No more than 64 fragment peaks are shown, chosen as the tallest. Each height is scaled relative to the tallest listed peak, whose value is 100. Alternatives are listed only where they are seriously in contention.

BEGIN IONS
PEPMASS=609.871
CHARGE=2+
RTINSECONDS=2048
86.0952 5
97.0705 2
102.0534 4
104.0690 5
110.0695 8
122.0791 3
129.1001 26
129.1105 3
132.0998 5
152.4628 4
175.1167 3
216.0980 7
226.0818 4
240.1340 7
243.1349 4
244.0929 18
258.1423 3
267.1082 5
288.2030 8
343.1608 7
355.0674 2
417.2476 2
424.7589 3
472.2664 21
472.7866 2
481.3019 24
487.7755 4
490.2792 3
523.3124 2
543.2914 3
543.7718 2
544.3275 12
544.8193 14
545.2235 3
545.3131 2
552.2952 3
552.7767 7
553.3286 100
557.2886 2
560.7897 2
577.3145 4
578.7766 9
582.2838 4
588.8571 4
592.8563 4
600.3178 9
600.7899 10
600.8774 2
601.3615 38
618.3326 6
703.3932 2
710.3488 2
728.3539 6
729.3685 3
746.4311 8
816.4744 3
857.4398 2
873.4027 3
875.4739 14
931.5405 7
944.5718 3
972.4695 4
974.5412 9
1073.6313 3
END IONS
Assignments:
ion	m/z
imm L/I	86.10
y1	132.10
b2-H2O	240.13
b2	258.14
y2	288.20
y3	417.25
y7-NH3++	472.79
y7++	481.30
b8++	544.33
parent-NH3++	601.36
y5-NH3	703.39
y6-NH3	816.47
b7	931.54
y7-NH3	944.57
Candidates:
- KEKLFRERL [high, 95%]
Modified residues: none
Molecular formula: C55H95N17O14
Share of listed intensity explained: 24%
From protein: Breast cancer metastasis-suppressor 1 (BRMS1, Q9HCU9)

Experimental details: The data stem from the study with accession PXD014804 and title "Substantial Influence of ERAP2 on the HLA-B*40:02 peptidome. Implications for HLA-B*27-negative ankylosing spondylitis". Sample species: Homo sapiens. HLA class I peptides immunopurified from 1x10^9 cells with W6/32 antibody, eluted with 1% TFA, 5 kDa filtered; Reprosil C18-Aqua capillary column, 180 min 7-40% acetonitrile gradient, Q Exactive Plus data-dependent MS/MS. Experimental condition: strain: HMy2.C1R transfected with HLA-B*40:02; material: B lymphoblastoid cells; extract: HLA class I-bound peptides (W6/32 immunoaffinity, acid elution). Enzyme: none (no digestion step). Fragmented using HCD.